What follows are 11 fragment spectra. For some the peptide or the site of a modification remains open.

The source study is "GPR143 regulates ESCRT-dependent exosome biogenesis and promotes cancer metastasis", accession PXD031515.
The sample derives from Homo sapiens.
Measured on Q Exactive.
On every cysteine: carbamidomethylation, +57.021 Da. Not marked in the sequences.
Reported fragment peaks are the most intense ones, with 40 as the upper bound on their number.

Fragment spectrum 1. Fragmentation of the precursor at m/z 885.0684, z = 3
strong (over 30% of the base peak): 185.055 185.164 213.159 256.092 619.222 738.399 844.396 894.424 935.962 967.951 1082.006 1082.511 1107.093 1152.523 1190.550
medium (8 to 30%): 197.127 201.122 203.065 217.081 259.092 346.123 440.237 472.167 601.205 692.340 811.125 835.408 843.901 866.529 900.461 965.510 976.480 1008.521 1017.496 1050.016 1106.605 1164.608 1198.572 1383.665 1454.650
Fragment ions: -
Proposed peptide: no confident match
Neutral mass: 2652.183 Da

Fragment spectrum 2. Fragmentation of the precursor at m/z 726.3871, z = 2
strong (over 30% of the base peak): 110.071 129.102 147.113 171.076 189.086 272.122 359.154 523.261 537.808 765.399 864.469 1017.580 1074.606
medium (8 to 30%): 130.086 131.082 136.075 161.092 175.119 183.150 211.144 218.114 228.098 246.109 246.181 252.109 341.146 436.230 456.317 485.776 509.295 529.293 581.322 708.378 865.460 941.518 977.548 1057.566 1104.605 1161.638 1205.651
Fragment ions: -
Proposed peptide: none found
Neutral mass: 1450.760 Da

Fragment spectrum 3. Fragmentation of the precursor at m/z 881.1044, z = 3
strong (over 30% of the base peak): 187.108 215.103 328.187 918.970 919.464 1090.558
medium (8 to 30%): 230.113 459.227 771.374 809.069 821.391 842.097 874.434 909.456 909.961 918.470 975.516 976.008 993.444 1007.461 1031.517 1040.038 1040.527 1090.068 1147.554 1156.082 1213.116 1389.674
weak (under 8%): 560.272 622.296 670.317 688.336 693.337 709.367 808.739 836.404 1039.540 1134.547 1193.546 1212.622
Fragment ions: -
Proposed peptide: no confident match
Neutral mass: 2640.291 Da

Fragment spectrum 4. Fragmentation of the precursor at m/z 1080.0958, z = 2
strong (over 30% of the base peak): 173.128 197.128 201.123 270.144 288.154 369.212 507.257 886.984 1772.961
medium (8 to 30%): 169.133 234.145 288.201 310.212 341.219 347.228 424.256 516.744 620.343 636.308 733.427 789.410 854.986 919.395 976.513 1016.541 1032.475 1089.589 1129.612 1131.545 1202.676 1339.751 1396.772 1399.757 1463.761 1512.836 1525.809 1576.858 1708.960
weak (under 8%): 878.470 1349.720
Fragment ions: y2 +SK 234.145 | y3 +I 347.228 | y4 +C 507.257 | y5 +L 620.343 | y6 +L 733.427 | y8 +NE 976.513 | y9 +L 1089.589 | y10 +L 1202.676 | y11 +M(ox) 1349.720 | y12 +N 1463.761 | y13 +L 1576.858 | y15 +PV 1772.961 | y15^2 886.984 | b2 +SL 201.123 | b3 +S 288.154 | y12-64 1399.757 | y13-64 1512.836 | y15-64 1708.960 | y15-64^2 854.986 | y15-17^2 878.470 | b3-18 270.144 | b4-18 369.212 | a2 173.128 | int. VP-28 169.133 | int. VP 197.128 | int. PVL 310.212 | int. LLN 341.219 | int. PVLN 424.256
Proposed peptide: SLSVPVLNM(ox)LLNELLCISK 99%
Molecular formula: C95H167N23O29S2
Organism: Homo sapiens
Neutral mass: 2158.177 Da

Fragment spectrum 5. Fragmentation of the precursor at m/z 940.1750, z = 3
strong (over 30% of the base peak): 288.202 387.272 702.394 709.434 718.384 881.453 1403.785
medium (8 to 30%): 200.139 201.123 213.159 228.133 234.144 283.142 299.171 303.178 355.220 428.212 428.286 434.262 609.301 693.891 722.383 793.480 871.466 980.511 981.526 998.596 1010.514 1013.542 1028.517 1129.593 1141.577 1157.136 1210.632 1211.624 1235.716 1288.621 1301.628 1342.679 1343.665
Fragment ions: -
Proposed peptide: none found
Neutral mass: 2817.503 Da

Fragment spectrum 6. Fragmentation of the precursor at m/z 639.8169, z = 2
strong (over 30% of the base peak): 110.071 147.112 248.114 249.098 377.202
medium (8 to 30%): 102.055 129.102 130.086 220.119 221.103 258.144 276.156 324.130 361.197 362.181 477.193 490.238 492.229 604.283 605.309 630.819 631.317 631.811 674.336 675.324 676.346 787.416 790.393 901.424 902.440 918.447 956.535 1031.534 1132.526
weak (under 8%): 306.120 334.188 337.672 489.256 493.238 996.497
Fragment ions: -
Proposed peptide: no peptide assigned
Neutral mass: 1277.619 Da

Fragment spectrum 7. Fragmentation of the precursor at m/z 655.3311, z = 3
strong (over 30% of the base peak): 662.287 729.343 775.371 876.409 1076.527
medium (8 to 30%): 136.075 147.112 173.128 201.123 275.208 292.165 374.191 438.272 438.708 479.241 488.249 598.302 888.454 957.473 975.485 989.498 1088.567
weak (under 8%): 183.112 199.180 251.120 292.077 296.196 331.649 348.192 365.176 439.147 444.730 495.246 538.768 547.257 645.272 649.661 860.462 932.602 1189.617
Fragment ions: y1 +K 147.112 | y2 +K 275.208 | y3 +Y 438.272 | y4 +C 598.302 | y5 +M 729.343 | y5^2 365.176 | y6 +F 876.409 | y6^2 438.708 | y7 +L 989.498 | y7^2 495.246 | y8 +S 1076.527 | y8^2 538.768 | y9 +L 1189.617 | b2^2 +NR 136.075 | b4 +FE 547.257 | b5 +D 662.287 | b5^2 331.649 | b6 +I 775.371 | b7 +L 888.454 | b7^2 444.730 | b8 +S 975.485 | b8^2 488.249 | b9 +L 1088.567 | b5-17 645.272 | b8-18 957.473 | b8-18^2 479.241 | a7 860.462 | parent-17^3 649.661 | int. LS-28 173.128 | int. LS-18 183.112 | int. LS 201.123 | int. MC 292.077 | int. YK 292.165 | int. SLF 348.192 | int. FMC 439.147
Proposed peptide: NRFEDILSLFMCYKK 99%
Molecular formula: C89H138N22O24S2
Organism: Homo sapiens
Neutral mass: 1962.971 Da

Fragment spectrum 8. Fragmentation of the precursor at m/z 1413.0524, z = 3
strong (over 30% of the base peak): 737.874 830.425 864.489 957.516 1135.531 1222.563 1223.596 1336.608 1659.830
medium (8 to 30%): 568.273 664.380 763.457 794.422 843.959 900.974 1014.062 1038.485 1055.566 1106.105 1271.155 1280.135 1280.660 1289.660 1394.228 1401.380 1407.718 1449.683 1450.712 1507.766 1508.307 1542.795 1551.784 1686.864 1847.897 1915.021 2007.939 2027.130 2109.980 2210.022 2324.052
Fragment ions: y8 1038.485 | y9 +P 1135.531 | y9^2 568.273 | y10 +S 1222.563 | y11 +N 1336.608 | y12 +L 1449.683 | y14 +PL 1659.830 | y14^2 830.425 | y16 +ST 1847.897 | y17 +C 2007.939 | y19 +TT 2210.022 | b6 664.380 | b7 +V 763.457 | b8 +T 864.489 | b13^2 737.874 | b14^2 +I 794.422 | b15 +V 1686.864 | b15^2 843.959 | b16^2 +N 900.974 | b17^2 +L 957.516 | b18 +L 2027.130 | b18^2 1014.062 | b25^2 1394.228 | b27^2 +LN 1507.766 | b19-18^2 1055.566 | b20-18^2 1106.105 | b23-18^2 1280.135 | b23-17^2 1280.660 | b28-17^2 1542.795
Proposed peptide: VLISNHVTPFDHNIVNLLTTCSTPLLNSPPSFVCWSR selected as M+1 99%
Molecular formula: C190H295N51O55S2
Organism: Homo sapiens
Neutral mass: 4236.135 Da (M+1 peak)

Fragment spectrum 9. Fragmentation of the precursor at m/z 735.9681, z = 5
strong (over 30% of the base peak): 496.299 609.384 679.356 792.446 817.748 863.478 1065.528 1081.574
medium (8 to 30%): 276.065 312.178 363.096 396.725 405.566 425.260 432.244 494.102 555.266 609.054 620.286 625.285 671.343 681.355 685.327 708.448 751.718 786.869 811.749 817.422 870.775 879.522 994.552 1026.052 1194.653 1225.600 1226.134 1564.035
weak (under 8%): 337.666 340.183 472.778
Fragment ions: -
Proposed peptide: no peptide assigned
Neutral mass: 3674.804 Da

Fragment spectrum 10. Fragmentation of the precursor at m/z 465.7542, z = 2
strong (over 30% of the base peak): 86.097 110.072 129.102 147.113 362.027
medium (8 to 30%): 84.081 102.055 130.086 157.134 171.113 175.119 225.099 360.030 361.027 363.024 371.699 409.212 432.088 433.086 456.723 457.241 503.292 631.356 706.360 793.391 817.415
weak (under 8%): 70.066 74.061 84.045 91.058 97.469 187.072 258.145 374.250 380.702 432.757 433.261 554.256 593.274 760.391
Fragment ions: -
Proposed peptide: not identified
Neutral mass: 929.494 Da

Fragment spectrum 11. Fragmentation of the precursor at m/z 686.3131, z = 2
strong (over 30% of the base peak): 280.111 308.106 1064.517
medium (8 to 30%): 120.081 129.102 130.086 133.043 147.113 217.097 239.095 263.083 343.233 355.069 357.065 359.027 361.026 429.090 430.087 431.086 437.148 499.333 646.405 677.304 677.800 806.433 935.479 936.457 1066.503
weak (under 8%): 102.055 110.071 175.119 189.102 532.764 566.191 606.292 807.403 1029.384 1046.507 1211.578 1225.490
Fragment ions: y1 +K 147.113 | y3 +PV 343.233 | y4 +R 499.333 | y5 +F 646.405 | y6 +C 806.433 | y7 +E 935.479 | y8 +E 1064.517 | y8^2 532.764 | y9 +F 1211.578 | y9^2 606.292 | b2 +CF 308.106 | b3 +E 437.148 | b4 +E 566.191 | b7 +CFR 1029.384 | y1-18 129.102 | y1-17 130.086 | y8-18 1046.507 | a1 133.043 | a2 280.111 | parent-18^2 677.304 | parent-17^2 677.800 | imm. E 102.055 | imm. F 120.081
Proposed peptide: CFEECFRPVK 99%
Molecular formula: C60H90N16O17S2
Organism: Homo sapiens
Neutral mass: 1370.612 Da